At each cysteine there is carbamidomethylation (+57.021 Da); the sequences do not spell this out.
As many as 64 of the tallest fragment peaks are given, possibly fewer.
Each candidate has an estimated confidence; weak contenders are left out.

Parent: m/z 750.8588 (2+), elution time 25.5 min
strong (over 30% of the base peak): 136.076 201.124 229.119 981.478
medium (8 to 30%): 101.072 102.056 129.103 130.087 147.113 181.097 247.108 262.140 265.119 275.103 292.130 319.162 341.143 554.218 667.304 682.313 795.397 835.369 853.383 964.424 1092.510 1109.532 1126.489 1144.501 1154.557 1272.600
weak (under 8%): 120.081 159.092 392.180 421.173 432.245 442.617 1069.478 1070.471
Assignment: no peptide assigned

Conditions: Cleaved with trypsin. Analysis was carried out on Q Exactive.